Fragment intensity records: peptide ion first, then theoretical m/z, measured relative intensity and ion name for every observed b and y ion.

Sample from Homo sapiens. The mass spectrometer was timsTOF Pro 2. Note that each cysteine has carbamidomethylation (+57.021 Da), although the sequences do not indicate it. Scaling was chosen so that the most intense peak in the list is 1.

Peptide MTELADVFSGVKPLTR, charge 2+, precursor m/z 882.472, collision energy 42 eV
362.138 <0.291> [b3]
389.251 <0.073> [y3]
475.222 <0.061> [b4]
486.303 <1.000> [y4]
546.259 <0.206> [b5]
614.398 <0.333> [y5]
661.286 <0.146> [b6]
713.467 <0.364> [y6]
760.355 <0.358> [b7]
770.488 <0.570> [y7]
857.520 <0.776> [y8]
907.423 <0.139> [b8]
1004.589 <0.242> [y9]
1051.476 <0.133> [b10]
1103.657 <0.158> [y10]
1150.545 <0.067> [b11]
1218.684 <0.448> [y11]
1278.640 <0.061> [b12]
1289.721 <0.297> [y12]
1375.693 <0.218> [b13]
1402.805 <0.061> [y13]
1531.848 <0.121> [y14]
1589.824 <0.236> [b15]

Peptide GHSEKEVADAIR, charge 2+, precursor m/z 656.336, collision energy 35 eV
195.088 <0.509> [b2]
282.120 <0.434> [b3]
288.203 <0.396> [y2]
359.240 <0.226> [y3]
474.267 <0.736> [y4]
539.257 <0.415> [b5]
545.304 <0.208> [y5]
644.373 <0.490> [y6]
668.300 <0.283> [b6]
767.368 <0.377> [b7]
773.415 <0.415> [y7]
838.405 <0.755> [b8]
901.510 <0.377> [y8]
1117.585 <1.000> [y10]

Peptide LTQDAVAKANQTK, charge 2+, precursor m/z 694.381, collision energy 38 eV
248.160 <0.200> [y2]
376.219 <0.342> [y3]
458.225 <0.167> [b4]
490.262 <0.358> [y4]
529.262 <0.183> [b5]
561.299 <1.000> [y5]
628.330 <0.083> [b6]
689.394 <0.417> [y6]
699.367 <0.175> [b7]
760.431 <0.358> [y7]
859.500 <0.425> [y8]
930.537 <0.117> [y9]
1045.564 <0.325> [y10]
1173.622 <0.100> [y11]
1274.670 <0.083> [y12]

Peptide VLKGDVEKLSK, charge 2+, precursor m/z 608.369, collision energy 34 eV
234.145 <0.494> [y2]
341.255 <0.156> [b3]
347.229 <0.483> [y3]
398.276 <0.389> [b4]
475.324 <0.650> [y4]
513.303 <0.139> [b5]
604.366 <0.344> [y5]
612.372 <0.061> [b6]
703.435 <0.117> [y6]
741.414 <0.144> [b7]
818.462 <0.433> [y7]
869.509 <0.133> [b8]
875.483 <1.000> [y8]
982.593 <0.183> [b9]
1003.578 <0.311> [y9]
1116.662 <0.194> [y10]

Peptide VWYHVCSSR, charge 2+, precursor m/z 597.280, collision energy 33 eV
262.151 <0.078> [y2]
349.183 <0.227> [y3]
449.218 <0.234> [b3]
509.214 <0.362> [y4]
586.277 <0.291> [b4]
608.282 <1.000> [y5]
745.341 <0.319> [y6]
908.404 <0.270> [y7]
932.408 <0.262> [b7]
1094.484 <0.071> [y8]

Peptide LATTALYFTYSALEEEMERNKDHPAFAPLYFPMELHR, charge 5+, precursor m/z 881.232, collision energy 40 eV
286.176 <0.393> [b3]
387.224 <0.583> [b4]
391.703 <1.000> [y6^2+]
425.262 <0.393> [y3]
458.261 <0.333> [b5]
465.237 <0.524> [y7^2+]
546.768 <0.298> [y8^2+]
554.305 <0.655> [y4]
571.345 <0.476> [b6]
603.310 <0.298> [y9^2+]
685.345 <0.833> [y5]
687.355 <0.119> [y11^2+]
782.398 <0.940> [y6]
796.408 <0.357> [y13^2+]
844.935 <0.524> [y14^2+]
881.477 <0.786> [b8]
913.464 <0.131> [y15^2+]
929.466 <0.274> [y7]
1092.530 <0.500> [y8]
1167.552 <0.524> [b20^2+]
1205.614 <0.333> [y9]
1289.113 <0.274> [b22^2+]
1300.138 <0.679> [y21^2+]
1302.666 <0.238> [y10]
1493.702 <1.000> [y24^2+]

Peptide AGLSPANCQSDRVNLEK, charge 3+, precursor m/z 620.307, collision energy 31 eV
242.150 <0.643> [b3]
276.155 <0.073> [y2]
329.182 <0.292> [b4]
389.239 <0.248> [y3]
503.282 <0.445> [y4]
602.351 <0.153> [y5]
624.804 <0.387> [y10^2+]
681.825 <0.372> [y11^2+]
717.344 <0.460> [y12^2+]
758.452 <0.328> [y6]
765.870 <1.000> [y13^2+]
792.383 <0.431> [b15^2+]
809.386 <0.628> [y14^2+]
865.928 <0.460> [y15^2+]
873.479 <0.190> [y7]
894.439 <0.445> [y16^2+]
960.511 <0.095> [y8]
1088.569 <0.292> [y9]
1248.600 <0.190> [y10]
1257.564 <0.080> [b12]
1356.632 <0.263> [b13]
1362.643 <0.073> [y11]

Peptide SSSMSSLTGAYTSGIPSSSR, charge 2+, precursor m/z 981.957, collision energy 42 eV
262.103 <0.075> [b3]
262.151 <0.108> [y2]
393.144 <0.211> [b4]
480.176 <0.263> [b5]
533.268 <1.000> [y5]
567.208 <0.061> [b6]
646.352 <0.277> [y6]
680.292 <0.178> [b7]
703.373 <0.282> [y7]
781.340 <0.094> [b8]
790.405 <0.249> [y8]
891.453 <0.127> [y9]
909.398 <0.056> [b10]
1054.516 <0.099> [y10]
1125.553 <0.099> [y11]
1173.509 <0.178> [b12]
1182.575 <0.052> [y12]
1283.623 <0.052> [y13]
1396.707 <0.094> [y14]
1430.647 <0.235> [b15]
1483.739 <0.239> [y15]
1570.771 <0.047> [y16]
1614.732 <0.103> [b17]

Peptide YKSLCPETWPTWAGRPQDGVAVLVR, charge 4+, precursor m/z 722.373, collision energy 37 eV
194.139 <0.503> [y3^2+]
292.166 <0.137> [b2]
379.198 <0.297> [b3]
486.340 <0.457> [y4]
490.231 <0.360> [b8^2+]
527.306 <0.126> [y10^2+]
557.377 <0.269> [y5]
583.271 <0.343> [b9^2+]
605.357 <0.057> [y11^2+]
633.867 <0.314> [y12^2+]
652.312 <0.274> [b5]
656.445 <0.131> [y6]
669.386 <0.349> [y13^2+]
682.321 <0.154> [b11^2+]
713.467 <0.628> [y7]
762.426 <0.292> [y14^2+]
812.950 <0.377> [y15^2+]
861.476 <1.000> [y16^2+]
878.408 <0.063> [b7]
954.516 <0.251> [y17^2+]
956.552 <0.217> [y9]
979.455 <0.131> [b8]
1005.039 <0.240> [y18^2+]
1053.605 <0.069> [y10]
1165.535 <0.194> [b9]
1165.555 <0.171> [b20^2+]